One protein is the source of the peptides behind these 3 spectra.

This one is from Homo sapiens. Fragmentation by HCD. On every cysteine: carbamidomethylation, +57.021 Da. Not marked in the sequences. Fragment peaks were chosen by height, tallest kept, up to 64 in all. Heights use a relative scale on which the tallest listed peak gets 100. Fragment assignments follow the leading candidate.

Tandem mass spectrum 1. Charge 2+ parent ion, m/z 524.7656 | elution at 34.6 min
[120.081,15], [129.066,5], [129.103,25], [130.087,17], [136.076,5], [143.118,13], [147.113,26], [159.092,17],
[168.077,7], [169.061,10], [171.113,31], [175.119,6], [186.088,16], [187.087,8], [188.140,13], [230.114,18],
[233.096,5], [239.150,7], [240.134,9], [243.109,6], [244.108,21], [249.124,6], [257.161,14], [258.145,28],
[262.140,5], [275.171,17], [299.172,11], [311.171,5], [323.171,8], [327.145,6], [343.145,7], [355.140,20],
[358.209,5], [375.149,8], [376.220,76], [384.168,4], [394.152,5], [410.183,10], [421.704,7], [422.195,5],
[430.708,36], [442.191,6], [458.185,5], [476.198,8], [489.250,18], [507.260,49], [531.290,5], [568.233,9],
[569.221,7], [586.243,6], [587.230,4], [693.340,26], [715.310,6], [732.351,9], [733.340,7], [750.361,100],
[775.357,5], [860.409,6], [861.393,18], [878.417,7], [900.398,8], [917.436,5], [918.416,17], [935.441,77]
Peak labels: y1+ +K 147.113 | y2+ +Q 275.171 | y3+ +T 376.220 | y4+ +M 507.260 | y5+ +W 693.340 | y6+ +G 750.361 | y7+ +Q 878.417 | y8+ +G 935.441 | b2+ +LG 171.113 | b3+ +Q 299.172 | y1-H2O+ 129.103 | y1-NH3+ 130.087 | y2-H2O+ 257.161 | y2-NH3+ 258.145 | y3-H2O+ 358.209 | y4-H2O+ 489.250 | y6-H2O+ 732.351 | y6-NH3+ 733.340 | y7-H2O+ 860.409 | y7-NH3+ 861.393 | y7-H2O++ 430.708 | y8-H2O+ 917.436 | y8-NH3+ 918.416 | a2+ 143.118 | internal GQ 186.088 | internal TQ 230.114 | internal MT 233.096 | internal GQG 243.109 | internal GW 244.108 | internal GWM 375.149 | internal GWMT 476.198 | immonium W 159.092
Proposed peptide: LGQGWMTQK
How sure: very strong, 99%
Competing matches: none

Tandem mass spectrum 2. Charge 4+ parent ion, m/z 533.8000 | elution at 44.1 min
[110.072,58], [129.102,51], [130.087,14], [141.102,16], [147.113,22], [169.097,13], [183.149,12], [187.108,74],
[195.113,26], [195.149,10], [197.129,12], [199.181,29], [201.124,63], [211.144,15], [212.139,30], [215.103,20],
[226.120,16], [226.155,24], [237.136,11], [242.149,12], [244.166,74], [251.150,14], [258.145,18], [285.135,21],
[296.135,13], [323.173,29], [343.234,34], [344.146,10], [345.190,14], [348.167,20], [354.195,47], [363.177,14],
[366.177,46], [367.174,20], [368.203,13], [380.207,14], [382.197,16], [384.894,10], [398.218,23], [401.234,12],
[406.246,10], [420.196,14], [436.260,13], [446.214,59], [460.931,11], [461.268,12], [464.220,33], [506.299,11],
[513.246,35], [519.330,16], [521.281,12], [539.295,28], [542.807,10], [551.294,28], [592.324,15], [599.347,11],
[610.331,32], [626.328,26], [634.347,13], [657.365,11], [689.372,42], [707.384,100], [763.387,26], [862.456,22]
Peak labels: y1+ +K 147.113 | y2+ +P 244.166 | y5+ +GHT 539.295 | y6+ +A 610.331 | y7+ +P 707.384 | y7++ 354.195 | b3+ +DIH 366.177 | b4+ +F 513.246 | b5+ +I 626.328 | b6+ +H 763.387 | b6++ 382.197 | b7+ +V 862.456 | y1-H2O+ 129.102 | y1-NH3+ 130.087 | y2-H2O+ 226.155 | y5-H2O+ 521.281 | y6-H2O+ 592.324 | y7-H2O+ 689.372 | y7-H2O++ 345.190 | b3-H2O+ 348.167 | a2+ 201.124 | internal PA-CO 141.102 | internal PA 169.097 | internal LP-CO 183.149 | internal PP 195.113 | internal LP 211.144 | internal PQ 226.120 | internal HV 237.136 | internal QL 242.149 | internal IH 251.150 | internal HF 285.135 | internal GHT 296.135 | internal PPQ 323.173 | internal PAGH 363.177 | internal AGHT 367.174 | internal IHF 398.218 | immonium H 110.072
Proposed peptide: DIHFIHVKPPQLPAGHTPK
How sure: very strong, 99%
Competing matches: none

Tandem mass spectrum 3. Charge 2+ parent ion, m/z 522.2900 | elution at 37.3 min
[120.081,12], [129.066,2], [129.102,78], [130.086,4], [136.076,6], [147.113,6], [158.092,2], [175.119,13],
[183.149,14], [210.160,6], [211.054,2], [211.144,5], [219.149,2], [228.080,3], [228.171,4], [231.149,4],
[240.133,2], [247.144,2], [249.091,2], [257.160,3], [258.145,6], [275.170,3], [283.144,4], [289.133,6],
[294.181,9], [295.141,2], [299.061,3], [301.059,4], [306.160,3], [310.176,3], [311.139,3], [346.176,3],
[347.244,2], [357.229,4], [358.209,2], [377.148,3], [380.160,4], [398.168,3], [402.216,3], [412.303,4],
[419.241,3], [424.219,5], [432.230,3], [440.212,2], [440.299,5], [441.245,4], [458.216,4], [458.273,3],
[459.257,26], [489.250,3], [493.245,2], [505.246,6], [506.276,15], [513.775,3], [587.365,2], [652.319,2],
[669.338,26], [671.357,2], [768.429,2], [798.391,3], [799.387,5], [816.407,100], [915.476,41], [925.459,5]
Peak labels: y1+ +R 175.119 | y2+ +M 306.160 | y3+ +L 419.241 | y4+ +S 506.276 | y5+ +Y 669.338 | y6+ +F 816.407 | y7+ +V 915.476 | b2+ +KV 228.171 | y1-NH3+ 158.092 | y2-NH3+ 289.133 | y3-NH3+ 402.216 | y4-NH3+ 489.250 | y6-H2O+ 798.391 | y6-NH3+ 799.387 | b2-H2O+ 210.160 | b2-NH3+ 211.144 | b3-H2O+ 357.229 | b3-NH3+ 358.209 | a3+ 347.244 | parent-NH3++ 513.775 | internal VF-CO 219.149 | internal VF 247.144 | internal FY-CO 283.144 | internal FY 311.139 | internal FYS-H2O 380.160 | internal FYS 398.168 | immonium F 120.081 | immonium Y 136.076
Proposed peptide: KVFYSLMR
How sure: very strong, 99%
Competing matches: none

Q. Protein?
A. Epoxide hydrolase 1 (EPHX1, P07099).

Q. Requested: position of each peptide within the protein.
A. DIHFIHVKPPQLPAGHTPK (124-142), KVFYSLMR (288-295), LGQGWMTQK (378-386).

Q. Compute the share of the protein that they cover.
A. Of 455 residues, they cover 36 (8%).